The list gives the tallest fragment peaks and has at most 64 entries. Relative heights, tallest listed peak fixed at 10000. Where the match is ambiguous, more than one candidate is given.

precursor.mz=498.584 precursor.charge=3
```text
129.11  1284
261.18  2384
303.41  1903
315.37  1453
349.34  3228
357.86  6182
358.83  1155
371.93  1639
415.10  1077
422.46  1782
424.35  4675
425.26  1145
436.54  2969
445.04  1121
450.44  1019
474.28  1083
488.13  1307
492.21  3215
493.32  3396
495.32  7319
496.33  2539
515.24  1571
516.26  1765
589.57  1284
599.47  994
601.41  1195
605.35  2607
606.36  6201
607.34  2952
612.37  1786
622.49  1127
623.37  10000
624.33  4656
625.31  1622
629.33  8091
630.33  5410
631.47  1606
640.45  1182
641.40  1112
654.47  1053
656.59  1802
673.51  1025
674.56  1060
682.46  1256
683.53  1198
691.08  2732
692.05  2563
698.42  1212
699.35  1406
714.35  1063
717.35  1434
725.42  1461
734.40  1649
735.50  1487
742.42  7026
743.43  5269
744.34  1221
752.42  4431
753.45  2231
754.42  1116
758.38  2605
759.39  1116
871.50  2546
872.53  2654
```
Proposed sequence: ITHYNLEQAYNK
Match confidence: very high
Formula: C67H100N18O21
Calculated monoisotopic mass: 1492.7310 Da
Protein match: Mediator of RNA polymerase II transcription subunit 19 (MED19, A0JLT2)
Taxon: Homo sapiens
Cleavage: one end was not made by the enzyme
Peak annotations: 623.37 is y5 | 629.33 is b5 | 495.32 is y4 | 742.42 is b6 | 606.36 is y5-NH3 | 424.35 is y3 | 624.33 is y5 iso1 | 752.42 is y6 | 436.54 is b7++ | 607.34 is y5-NH3 iso1 | 691.08 is y11++ | 605.35 is y5-H2O | 871.50 is b7 | 496.33 is y4 iso1 | 261.18 is y2 | 753.45 is y6 iso1 | 612.37 is b5-NH3 | 371.93 is b6++ | 515.24 is b4 | 315.37 is b5++ | 129.11 is y1-H2O | 601.41 is a5 | 640.45 is y10++ | 425.26 is y3 iso1 | 674.56 is b11++

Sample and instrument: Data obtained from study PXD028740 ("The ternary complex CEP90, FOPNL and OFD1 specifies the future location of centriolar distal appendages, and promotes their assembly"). The specimen is from Homo sapiens. Digestion enzyme: trypsin. Tandem mass spectra were obtained on Orbitrap Fusion by means of CID fragmentation. Low-resolution MS/MS; allow 0.5 m/z on fragment masses.